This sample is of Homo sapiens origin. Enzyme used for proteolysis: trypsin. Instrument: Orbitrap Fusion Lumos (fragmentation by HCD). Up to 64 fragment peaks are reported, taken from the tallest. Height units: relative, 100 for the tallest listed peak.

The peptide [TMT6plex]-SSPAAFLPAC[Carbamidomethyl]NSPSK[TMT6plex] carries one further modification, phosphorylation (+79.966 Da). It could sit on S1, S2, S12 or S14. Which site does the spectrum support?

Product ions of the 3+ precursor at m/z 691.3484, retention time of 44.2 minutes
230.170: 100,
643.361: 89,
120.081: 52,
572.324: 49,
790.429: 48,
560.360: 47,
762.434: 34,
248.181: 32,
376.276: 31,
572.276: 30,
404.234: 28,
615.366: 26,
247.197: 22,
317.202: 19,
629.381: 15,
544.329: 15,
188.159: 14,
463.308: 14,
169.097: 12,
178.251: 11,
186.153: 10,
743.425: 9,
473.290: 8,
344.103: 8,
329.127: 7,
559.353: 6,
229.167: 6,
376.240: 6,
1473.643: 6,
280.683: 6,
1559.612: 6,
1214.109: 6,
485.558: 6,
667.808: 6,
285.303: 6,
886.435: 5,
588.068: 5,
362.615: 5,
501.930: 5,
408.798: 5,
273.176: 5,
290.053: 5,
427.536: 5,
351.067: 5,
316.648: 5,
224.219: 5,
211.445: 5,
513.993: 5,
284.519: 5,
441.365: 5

The site is S12, that is, [TMT6plex]-SSPAAFLPAC[Carbamidomethyl]NS[Phospho]PSK[TMT6plex]. For y3(2+) at 280.683, y2 at 463.308 and y3 at 560.360, S12 gives a match and placement on S14 gives none. For b4 at 572.324, b5 at 643.361 and b6 at 790.429, S12 gives a match and placement on S2 gives none. The ions b4 at 572.324, b5 at 643.361 and b6 at 790.429 fit S12 and not S1.

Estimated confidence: 99%
Peak annotations: 120.081: immonium F, 169.097: PA internal, 230.170: tag ion, 280.683: y3(2+), 317.202: b1, 329.127: PAC[Carbamidomethyl] internal, 376.240: a2, 376.276: y1, 404.234: b2, 463.308: y2, 473.290: a3, 544.329: a4, 560.360: y3, 572.324: b4, 615.366: a5, 629.381: y4-98, 643.361: b5, 743.425: y5-98, 762.434: a6, 790.429: b6